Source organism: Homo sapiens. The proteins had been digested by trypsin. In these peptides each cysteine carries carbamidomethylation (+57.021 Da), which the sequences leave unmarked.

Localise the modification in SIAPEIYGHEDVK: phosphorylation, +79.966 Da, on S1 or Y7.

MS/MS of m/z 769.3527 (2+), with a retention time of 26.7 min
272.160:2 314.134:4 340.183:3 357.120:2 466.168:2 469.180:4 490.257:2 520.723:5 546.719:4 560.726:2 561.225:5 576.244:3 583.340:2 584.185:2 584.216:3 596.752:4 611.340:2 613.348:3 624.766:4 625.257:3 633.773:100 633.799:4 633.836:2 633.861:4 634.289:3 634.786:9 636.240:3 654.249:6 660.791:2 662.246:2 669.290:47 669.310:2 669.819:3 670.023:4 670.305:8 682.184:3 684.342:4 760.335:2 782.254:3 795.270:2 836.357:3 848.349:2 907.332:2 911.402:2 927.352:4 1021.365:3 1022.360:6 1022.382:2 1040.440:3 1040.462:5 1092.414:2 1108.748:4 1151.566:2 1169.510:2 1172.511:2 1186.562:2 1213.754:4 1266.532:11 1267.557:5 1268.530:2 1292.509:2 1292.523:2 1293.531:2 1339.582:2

The site turns out to be Y7: SIAPEIY[+79.9663]GHEDVK. Y7, not S1, is consistent with y_10²⁺ at 633.773, y_11²⁺ at 669.290 and y_10 at 1266.532.

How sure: 99%
Ions assigned: 272.160 b_3 | 357.120 IY[+79.9663] internal | 490.257 y_4 | 520.723 y_8²⁺ | 576.244 y_9-H2O²⁺ | 583.340 a_6 | 611.340 b_6 | 624.766 y_10-H2O²⁺ | 625.257 y_10-NH3²⁺ | 633.773 y_10²⁺ | 660.791 y_11-NH3²⁺ | 669.290 y_11²⁺ | 684.342 y_6 | 760.335 precursor-H2O²⁺ | 836.357 b_7-H2O | 911.402 b_8 | 927.352 y_7 | 1040.440 y_8 | 1169.510 y_9 | 1266.532 y_10 | 1292.523 b_11 | 1293.531 b_11+i